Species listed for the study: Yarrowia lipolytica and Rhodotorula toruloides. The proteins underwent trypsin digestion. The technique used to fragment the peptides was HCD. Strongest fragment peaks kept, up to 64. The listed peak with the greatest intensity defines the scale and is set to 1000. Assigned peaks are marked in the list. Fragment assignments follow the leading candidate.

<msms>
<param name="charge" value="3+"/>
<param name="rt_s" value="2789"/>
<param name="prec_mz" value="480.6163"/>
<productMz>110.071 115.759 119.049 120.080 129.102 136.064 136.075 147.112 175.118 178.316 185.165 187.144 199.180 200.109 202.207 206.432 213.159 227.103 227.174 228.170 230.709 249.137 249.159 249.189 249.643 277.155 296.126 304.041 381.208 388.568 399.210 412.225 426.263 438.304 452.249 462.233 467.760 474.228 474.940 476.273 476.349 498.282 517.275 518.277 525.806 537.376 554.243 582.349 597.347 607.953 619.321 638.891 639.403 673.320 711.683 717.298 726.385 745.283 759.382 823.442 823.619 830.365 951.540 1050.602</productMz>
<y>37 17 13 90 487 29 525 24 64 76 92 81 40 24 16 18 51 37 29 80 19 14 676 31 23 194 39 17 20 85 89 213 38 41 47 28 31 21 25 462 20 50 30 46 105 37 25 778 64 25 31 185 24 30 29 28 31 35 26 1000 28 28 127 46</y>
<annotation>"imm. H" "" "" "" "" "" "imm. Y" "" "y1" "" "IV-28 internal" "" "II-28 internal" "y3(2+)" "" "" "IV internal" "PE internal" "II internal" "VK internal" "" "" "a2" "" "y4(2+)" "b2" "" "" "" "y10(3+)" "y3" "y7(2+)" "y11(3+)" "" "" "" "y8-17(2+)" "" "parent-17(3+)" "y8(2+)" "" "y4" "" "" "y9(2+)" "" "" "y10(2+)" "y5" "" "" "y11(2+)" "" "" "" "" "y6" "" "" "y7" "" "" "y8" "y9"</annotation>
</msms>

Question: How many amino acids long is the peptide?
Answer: The peptide is 12 residues long.

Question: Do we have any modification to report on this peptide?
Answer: No, nothing to report.

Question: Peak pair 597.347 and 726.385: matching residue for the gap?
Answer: The observed gap, 129.038, agrees with the residue mass of glutamate (E), 129.043.

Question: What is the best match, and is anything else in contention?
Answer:
* YIIVKPEVVHSR (confidence 99%)